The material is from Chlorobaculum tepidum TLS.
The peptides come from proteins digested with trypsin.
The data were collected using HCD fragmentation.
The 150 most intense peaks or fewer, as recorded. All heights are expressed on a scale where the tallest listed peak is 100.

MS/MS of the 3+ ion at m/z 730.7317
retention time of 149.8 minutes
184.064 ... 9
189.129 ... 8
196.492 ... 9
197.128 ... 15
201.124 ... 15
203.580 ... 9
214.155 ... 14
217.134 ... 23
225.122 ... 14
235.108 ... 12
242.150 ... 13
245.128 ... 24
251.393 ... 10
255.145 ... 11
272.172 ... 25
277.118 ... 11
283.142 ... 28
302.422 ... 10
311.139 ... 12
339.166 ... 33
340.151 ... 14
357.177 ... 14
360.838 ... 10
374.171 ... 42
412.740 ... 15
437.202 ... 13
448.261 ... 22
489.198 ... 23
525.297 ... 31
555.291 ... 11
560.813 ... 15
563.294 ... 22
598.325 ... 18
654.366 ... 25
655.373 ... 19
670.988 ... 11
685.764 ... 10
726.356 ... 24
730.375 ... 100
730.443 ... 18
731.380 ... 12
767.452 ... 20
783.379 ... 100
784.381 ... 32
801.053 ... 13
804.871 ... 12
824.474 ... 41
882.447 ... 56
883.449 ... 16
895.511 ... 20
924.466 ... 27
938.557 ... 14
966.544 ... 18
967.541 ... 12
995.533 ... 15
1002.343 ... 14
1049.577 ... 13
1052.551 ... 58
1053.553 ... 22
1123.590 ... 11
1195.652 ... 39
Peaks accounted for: 272.172 y2 +PR, 563.294 y4 +YQ, 726.356 y5 +Y, 783.379 y6 +G, 882.447 y7 +V, 995.533 y8 +L, 1052.551 y9 +G, 1123.590 y10 +A, 654.366 b8, 767.452 b9 +L, 824.474 b10 +G, 412.740 b10²⁺, 895.511 b11 +A, 448.261 b11²⁺, 966.544 b12 +A, 1195.652 b15 +TAG, 598.325 b15²⁺, 255.145 y2-NH3, 1049.577 b13-H2O, 525.297 b13-H2O²⁺, 560.813 b14-H2O²⁺, 938.557 a12, 242.150 AGI internal, 655.373 b8 M+1, 784.381 y6 M+1, 883.449 y7 M+1, 967.541 b12 M+1, 1053.553 y9 M+1
Best match: RAGIGAGALGAATAGLVGYYQPR
Certainty: 0.99
Modifications: none
Elemental formula: C97H156N30O28
Theoretical neutral mass: 2189.1705 Da
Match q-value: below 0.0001